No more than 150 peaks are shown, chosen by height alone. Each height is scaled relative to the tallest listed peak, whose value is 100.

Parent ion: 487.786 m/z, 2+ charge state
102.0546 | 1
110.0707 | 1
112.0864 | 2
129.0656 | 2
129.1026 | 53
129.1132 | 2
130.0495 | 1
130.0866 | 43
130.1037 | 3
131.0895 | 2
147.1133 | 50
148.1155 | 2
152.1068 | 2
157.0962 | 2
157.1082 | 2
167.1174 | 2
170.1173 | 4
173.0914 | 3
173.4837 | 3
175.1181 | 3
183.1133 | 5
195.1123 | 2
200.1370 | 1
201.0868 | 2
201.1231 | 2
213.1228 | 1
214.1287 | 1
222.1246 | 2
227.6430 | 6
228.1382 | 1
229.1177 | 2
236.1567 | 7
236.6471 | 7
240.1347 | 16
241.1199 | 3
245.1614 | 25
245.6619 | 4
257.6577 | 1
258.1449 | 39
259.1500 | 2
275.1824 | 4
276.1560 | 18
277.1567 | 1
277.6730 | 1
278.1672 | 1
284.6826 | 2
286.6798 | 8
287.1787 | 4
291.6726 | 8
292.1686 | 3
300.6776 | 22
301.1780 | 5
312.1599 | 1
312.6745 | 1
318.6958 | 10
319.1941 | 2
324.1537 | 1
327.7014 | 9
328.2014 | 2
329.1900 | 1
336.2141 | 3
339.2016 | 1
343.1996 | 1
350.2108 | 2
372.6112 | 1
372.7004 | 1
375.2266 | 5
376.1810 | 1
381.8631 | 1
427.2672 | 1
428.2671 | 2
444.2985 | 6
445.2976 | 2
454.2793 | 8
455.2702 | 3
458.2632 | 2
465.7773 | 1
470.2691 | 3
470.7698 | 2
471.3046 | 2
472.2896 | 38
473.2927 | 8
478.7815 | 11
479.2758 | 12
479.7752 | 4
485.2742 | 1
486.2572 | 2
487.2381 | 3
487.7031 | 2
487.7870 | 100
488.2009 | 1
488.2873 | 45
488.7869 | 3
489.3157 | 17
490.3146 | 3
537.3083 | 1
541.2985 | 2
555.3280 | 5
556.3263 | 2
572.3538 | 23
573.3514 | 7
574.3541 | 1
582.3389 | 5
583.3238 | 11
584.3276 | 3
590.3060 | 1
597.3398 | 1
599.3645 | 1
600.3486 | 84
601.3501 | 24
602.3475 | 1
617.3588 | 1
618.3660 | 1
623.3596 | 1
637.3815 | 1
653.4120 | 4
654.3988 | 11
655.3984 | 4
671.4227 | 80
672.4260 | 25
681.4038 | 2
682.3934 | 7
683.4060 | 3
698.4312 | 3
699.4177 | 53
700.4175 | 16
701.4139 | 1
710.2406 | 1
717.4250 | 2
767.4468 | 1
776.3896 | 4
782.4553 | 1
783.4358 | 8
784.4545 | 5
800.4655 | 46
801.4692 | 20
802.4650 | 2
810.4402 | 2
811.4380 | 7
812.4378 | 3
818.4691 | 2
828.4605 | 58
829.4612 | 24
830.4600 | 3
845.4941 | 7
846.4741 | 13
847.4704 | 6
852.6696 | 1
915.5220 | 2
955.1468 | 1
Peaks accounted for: 102.0546 E immonium, 112.0864 R-17 immonium, 129.1026 y1-18, 129.1132 a1, 130.0866 y1-17, 131.0895 y1-17 isotope, 147.1133 y1, 148.1155 y1 isotope, 201.1231 internal VE-28, 229.1177 internal VE, 258.1449 y2-18, 259.1500 y2-18 isotope, 276.1560 y2, 277.1567 y2 isotope, 291.6726 b4-18^2+, 300.6776 b4^2+, 301.1780 b4^2+ isotope, 343.1996 internal K(hib)Q, 350.2108 b5^2+, 375.2266 y3, 444.2985 a3, 445.2976 a3 isotope, 454.2793 b3-18, 472.2896 b3, 473.2927 b3 isotope, 478.7815 precursor-18^2+, 479.2758 precursor-17^2+, 479.7752 precursor-17^2+ isotope, 485.2742 y4-18, 487.7870 precursor^2+, 488.2873 precursor^2+ isotope, 488.7869 precursor^2+ 2nd isotope, 572.3538 a4, 582.3389 b4-18, 583.3238 b4-17, 584.3276 b4-17 isotope, 600.3486 b4, 601.3501 b4 isotope, 671.4227 a5, 672.4260 a5 isotope, 681.4038 b5-18, 682.3934 b5-17, 699.4177 b5, 700.4175 b5 isotope, 800.4655 a6, 801.4692 a6 isotope, 811.4380 b6-17, 812.4378 b6-17 isotope, 818.4691 y6, 828.4605 b6, 829.4612 b6 isotope, 830.4600 b6 2nd isotope
Shortlist:
#1 RTK(hib)QVEK	90%
Modified residues: hydroxyisobutyrylation on K3
Formula: C41H75N13O14
Matched intensity: 76%
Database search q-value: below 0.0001
Observed mass: 973.557 Da
Residues the ladder does not order: T2-K3

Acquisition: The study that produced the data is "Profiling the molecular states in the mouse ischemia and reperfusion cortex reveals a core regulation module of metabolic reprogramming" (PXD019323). The material is from Mus musculus. Digested with trypsin. Fragmentation was carried out by HCD, with Q Exactive Plus as the instrument.